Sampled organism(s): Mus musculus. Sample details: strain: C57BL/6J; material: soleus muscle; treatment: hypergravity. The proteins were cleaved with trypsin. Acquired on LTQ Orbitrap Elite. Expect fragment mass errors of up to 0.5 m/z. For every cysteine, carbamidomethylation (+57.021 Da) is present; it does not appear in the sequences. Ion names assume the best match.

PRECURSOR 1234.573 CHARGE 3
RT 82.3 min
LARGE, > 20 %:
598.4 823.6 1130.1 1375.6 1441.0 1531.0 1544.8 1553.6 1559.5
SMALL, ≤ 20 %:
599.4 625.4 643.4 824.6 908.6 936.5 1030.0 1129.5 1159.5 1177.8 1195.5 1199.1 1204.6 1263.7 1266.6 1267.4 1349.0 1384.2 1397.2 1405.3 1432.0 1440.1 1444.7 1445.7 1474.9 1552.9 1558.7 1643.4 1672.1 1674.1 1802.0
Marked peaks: 598.4: y5 | 823.6: y7 | 936.5: y8 | 1129.5: y21^2 | 1558.7: y31^2 | 643.4: b8 | 1177.8: b14 | 1444.7: b17 | 1266.6: b28^2 | 1440.1: b31^2 | 1552.9: b33^2 | 625.4: b8-18 | 908.6: b11-18 | 1159.5: b14-18 | 824.6: y7 iso1 | 1445.7: b17 iso1
What it could be:
#1 TGDSGPAGP[Oxidation]P[Oxidation]GPPGPP[Oxidation]GPPGP[Oxidation]PSGGYDFSFLPQPPQEK - 10%
#2 TGDSGPAGP[Oxidation]PGP[Oxidation]PGPP[Oxidation]GPP[Oxidation]GPPSGGYDFSFLPQPPQEK - 5%
#3 TGDSGPAGPP[Oxidation]GP[Oxidation]PGPP[Oxidation]GPPGP[Oxidation]PSGGYDFSFLPQPPQEK - 5%
#4 TGDSGPAGP[Oxidation]PGPP[Oxidation]GPP[Oxidation]GPPGP[Oxidation]PSGGYDFSFLPQPPQEK - 5%
These differ only in where the modification sits.
Neutral mass: 3700.697 Da